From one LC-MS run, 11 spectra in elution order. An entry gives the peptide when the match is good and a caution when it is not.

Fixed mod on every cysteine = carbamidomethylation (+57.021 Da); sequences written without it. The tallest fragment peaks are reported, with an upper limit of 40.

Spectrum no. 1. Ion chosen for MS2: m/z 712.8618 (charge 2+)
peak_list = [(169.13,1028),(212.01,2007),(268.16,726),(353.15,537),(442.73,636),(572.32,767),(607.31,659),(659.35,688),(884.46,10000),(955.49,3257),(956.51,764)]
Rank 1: EGSPVAPQSPQATR (prob. 0.90)
PTMs: none
Calculated mass: 1423.7056 Da
Backbone bonds with an ion: 4 of 13
Source protein: Penicillin-binding protein 1A (BruAb1_0926, Q57DJ4)
Order not fixed by the main ion series: E1-V5, P7-Q8, P10-R14
Interpreted peaks: internal PVA = 268.16 | b4-H2O = 353.15 | y8²⁺ = 442.73 | y5 = 572.32 | y6 = 659.35 | y8 = 884.46 | y9 = 955.49

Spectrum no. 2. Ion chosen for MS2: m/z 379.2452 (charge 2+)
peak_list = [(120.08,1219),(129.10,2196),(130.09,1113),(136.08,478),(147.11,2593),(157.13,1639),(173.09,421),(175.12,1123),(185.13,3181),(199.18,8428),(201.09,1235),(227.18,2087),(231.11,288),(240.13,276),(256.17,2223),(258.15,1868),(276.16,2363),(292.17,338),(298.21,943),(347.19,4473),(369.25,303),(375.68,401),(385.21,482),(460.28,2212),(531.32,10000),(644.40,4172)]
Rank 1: LLALAEK (prob. 0.99)
PTMs: none
Calculated mass: 756.4745 Da
Backbone bonds with an ion: 6 of 6
Order not fixed by the main ion series: none
Interpreted peaks: y1-H2O = 129.10 | y1-NH3 = 130.09 | y1 = 147.11 | internal LA-CO = 157.13 | internal AE-CO = 173.09 | internal LA = 185.13 | a2 = 199.18 | internal AE = 201.09 | b2 = 227.18 | internal ALA = 256.17 | y2-H2O = 258.15 | y2 = 276.16 | b3 = 298.21 | y3 = 347.19 | internal LALA = 369.25 | internal ALAE = 385.21 | y4 = 460.28 | y5 = 531.32 | y6 = 644.40

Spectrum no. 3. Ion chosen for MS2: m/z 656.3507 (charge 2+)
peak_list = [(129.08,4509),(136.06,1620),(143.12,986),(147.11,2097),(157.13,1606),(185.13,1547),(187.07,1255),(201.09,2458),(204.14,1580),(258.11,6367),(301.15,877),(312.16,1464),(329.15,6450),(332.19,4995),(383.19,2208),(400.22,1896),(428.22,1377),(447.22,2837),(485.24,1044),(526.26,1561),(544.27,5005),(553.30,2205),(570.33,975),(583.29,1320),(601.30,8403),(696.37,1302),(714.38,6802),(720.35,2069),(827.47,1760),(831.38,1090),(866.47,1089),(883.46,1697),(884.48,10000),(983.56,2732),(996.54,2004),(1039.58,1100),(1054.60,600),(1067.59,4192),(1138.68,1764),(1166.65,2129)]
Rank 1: MAVPAMLHSAVGK (prob. 0.45); else something unlisted (prob. 0.55)
Interpreted peaks: y1 = 147.11 | y2 = 204.14 | b12²⁺ = 583.29 | b6 = 601.30 | b7-H2O = 696.37 | b7 = 714.38

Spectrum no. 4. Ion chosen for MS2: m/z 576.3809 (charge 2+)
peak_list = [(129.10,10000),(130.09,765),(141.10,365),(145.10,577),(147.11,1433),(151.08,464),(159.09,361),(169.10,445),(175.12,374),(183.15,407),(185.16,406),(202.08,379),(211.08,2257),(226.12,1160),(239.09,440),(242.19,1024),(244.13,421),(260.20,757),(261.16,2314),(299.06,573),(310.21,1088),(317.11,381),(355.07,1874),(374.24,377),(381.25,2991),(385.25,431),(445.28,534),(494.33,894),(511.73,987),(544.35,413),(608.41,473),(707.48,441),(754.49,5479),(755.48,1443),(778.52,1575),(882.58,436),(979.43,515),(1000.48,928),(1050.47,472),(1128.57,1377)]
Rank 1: VGLKPIVAINK (prob. 0.99)
PTMs: none
Calculated mass: 1150.7438 Da
Backbone bonds with an ion: 7 of 10
Source protein: Large ribosomal subunit assembly factor BipA (bipA, Q578Z6)
Order not fixed by the main ion series: V1-L3, P5-I6
Interpreted peaks: a2 = 129.10 | y1 = 147.11 | a3 = 242.19 | y2-NH3 = 244.13 | y2 = 261.16 | internal PIV = 310.21 | y3 = 374.24 | b4-NH3 = 381.25 | y4 = 445.28 | internal PIVAI = 494.33 | y5 = 544.35 | b6 = 608.41 | b7 = 707.48 | y7 = 754.49 | b8 = 778.52 | y8 = 882.58

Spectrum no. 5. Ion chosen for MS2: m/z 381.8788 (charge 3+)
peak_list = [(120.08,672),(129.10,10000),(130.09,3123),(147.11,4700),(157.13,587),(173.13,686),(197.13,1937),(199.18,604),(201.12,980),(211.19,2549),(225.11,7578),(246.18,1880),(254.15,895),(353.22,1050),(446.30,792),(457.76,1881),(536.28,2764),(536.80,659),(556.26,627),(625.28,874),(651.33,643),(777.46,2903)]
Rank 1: AASHSLMSLVK (prob. 0.99)
PTMs: none
Calculated mass: 1142.6118 Da
Backbone bonds with an ion: 6 of 10
Source protein: Putative tartrate transporter (BruAb2_0139, Q579U9)
Order not fixed by the main ion series: A2-S3, S5-M7, S8-L9
Interpreted peaks: y1-H2O = 129.10 | y1-NH3 = 130.09 | y1 = 147.11 | y2 = 246.18 | y4 = 446.30 | y8²⁺ = 457.76 | y10²⁺ = 536.80 | y7 = 777.46

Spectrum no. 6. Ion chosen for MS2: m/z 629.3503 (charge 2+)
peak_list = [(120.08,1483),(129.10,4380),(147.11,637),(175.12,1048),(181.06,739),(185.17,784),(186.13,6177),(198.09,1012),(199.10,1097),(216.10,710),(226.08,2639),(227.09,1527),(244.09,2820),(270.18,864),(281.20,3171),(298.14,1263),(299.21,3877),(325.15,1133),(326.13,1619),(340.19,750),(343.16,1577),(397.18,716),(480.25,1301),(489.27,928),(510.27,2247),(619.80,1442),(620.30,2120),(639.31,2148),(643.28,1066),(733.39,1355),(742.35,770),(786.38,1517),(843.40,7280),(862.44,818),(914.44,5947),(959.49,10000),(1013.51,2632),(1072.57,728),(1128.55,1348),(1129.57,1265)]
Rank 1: GKIPELMGDVAK (prob. 0.99)
PTMs: none
Calculated mass: 1256.6799 Da
Backbone bonds with an ion: 7 of 11
Source protein: Sec-independent protein translocase protein TatA (tatA, Q57DM5)
Order not fixed by the main ion series: G1-K2, G8-A11
Interpreted peaks: y1-H2O = 129.10 | y1 = 147.11 | b2 = 186.13 | b3-H2O = 281.20 | b3 = 299.21 | internal IPE = 340.19 | y9²⁺ = 480.25 | y5 = 489.27 | y6 = 620.30 | internal PELMGD = 643.28 | y7 = 733.39 | y8 = 862.44 | y9 = 959.49 | y10 = 1072.57
Probable co-eluting peptide: QDVAGFETYAR (2+), giving y1 = 175.12 | b2 = 244.09 | b3 = 343.16 | y4 = 510.27 | y5 = 639.31 | y6 = 786.38 | y7 = 843.40 | y8 = 914.44 | y9 = 1013.51

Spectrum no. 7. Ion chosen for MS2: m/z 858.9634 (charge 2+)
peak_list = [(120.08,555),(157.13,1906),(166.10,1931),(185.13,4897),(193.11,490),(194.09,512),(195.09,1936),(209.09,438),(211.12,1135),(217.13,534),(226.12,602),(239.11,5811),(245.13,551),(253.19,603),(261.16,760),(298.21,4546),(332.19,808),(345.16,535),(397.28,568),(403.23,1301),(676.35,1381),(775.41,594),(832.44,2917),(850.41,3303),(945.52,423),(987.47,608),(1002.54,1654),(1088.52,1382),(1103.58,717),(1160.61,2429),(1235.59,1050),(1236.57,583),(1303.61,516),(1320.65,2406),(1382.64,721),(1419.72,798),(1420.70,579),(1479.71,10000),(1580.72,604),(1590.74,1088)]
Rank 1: AILVCGTGIGVCIAANK (prob. 0.99)
PTMs: only the fixed ones
Calculated mass: 1715.9062 Da
Backbone bonds with an ion: 12 of 16
Source protein: D-erythrulose-4-phosphate isomerase (eryI, Q9ZB26)
Order not fixed by the main ion series: A1-L3, C12-I13, N16-K17
Interpreted peaks: a2 = 157.13 | y2 = 261.16 | b3 = 298.21 | y3 = 332.19 | internal CIA = 345.16 | b4 = 397.28 | y4 = 403.23 | y6 = 676.35 | y7 = 775.41 | y8 = 832.44 | y9 = 945.52 | y10 = 1002.54 | y11 = 1103.58 | y12 = 1160.61 | y13-NH3 = 1303.61 | y13 = 1320.65 | y14 = 1419.72

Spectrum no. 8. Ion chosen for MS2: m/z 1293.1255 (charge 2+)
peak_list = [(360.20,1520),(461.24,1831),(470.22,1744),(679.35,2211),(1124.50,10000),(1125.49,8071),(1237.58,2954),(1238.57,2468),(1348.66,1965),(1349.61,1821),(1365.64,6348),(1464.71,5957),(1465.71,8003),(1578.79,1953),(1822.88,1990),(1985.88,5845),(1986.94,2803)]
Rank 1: TLDTGIYDEIVQISNEDAFTNAR (prob. 0.90)
PTMs: none
Calculated mass: 2584.2293 Da
Backbone bonds with an ion: 7 of 22
Source protein: cysteine synthase (BAB1_1968, Q2YLV2)
Order not fixed by the main ion series: T1-I10, S14-D17, A18-F19, N21-R23
Interpreted peaks: y3 = 360.20 | y4 = 461.24 | b5-H2O = 470.22 | y6 = 679.35 | y10 = 1124.50 | y11 = 1237.58 | b12 = 1348.66 | y12 = 1365.64 | y13 = 1464.71 | y13+i = 1465.71

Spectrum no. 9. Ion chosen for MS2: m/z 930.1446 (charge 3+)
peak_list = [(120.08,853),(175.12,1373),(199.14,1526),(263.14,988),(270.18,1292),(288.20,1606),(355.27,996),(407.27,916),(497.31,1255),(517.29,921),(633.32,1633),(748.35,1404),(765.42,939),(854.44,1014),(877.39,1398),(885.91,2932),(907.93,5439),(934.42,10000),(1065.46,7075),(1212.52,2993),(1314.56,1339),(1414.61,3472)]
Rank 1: VVALNPVAGETPLLTTFMGEDSEEIR (prob. 0.90)
PTMs: none
Calculated mass: 2787.4001 Da
Backbone bonds with an ion: 12 of 25
Source protein: Oxidoreductase, short-chain dehydrogenase/reductase family (BruAb2_0953, Q576U9)
Order not fixed by the main ion series: L4-N5, P6-L14, S22-E24
Interpreted peaks: imm(F) = 120.08 | y1 = 175.12 | b2 = 199.14 | b3 = 270.18 | y2 = 288.20 | b5 = 497.31 | y5 = 633.32 | y6 = 748.35 | y7 = 877.39 | y8 = 934.42 | y9 = 1065.46 | y10 = 1212.52 | y12 = 1414.61

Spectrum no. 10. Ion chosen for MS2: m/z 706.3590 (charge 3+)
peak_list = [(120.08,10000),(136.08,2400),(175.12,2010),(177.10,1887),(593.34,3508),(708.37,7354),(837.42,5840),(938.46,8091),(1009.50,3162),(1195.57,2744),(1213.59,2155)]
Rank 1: QITLFDSVGFATEDFSALR (prob. 0.90)
PTMs: none
Calculated mass: 2116.0477 Da
Backbone bonds with an ion: 7 of 18
Source protein: Ornithine cyclodeaminase (ocd, Q59175)
Order not fixed by the main ion series: Q1-V8, G9-F10, F15-L18
Interpreted peaks: imm(F) = 120.08 | y1 = 175.12 | y5 = 593.34 | y6 = 708.37 | y7 = 837.42 | y8 = 938.46 | y9 = 1009.50 | y11-H2O = 1195.57 | y11 = 1213.59

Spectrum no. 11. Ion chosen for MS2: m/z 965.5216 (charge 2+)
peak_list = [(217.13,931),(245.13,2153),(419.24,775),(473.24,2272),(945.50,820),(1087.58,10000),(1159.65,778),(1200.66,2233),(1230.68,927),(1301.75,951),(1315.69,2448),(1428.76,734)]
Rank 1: GVTPFLDLPETVELPFR (prob. 0.90)
PTMs: none
Calculated mass: 1929.0248 Da
Backbone bonds with an ion: 5 of 16
Source protein: MTA/SAH nucleosidase family protein (BruAb2_0822, Q577G9)
Order not fixed by the main ion series: G1-F5, P9-L14, P15-R17
Interpreted peaks: internal PF-CO = 217.13 | internal PF = 245.13 | y3 = 419.24 | internal PFLD = 473.24 | y9 = 1087.58 | y10 = 1200.66 | y11 = 1315.69 | y12 = 1428.76

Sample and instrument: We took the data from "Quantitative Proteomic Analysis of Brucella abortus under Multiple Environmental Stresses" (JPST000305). The biological source of the sample is Brucella abortus. Digestion of the proteins employed trypsin. Spectra from Q Exactive.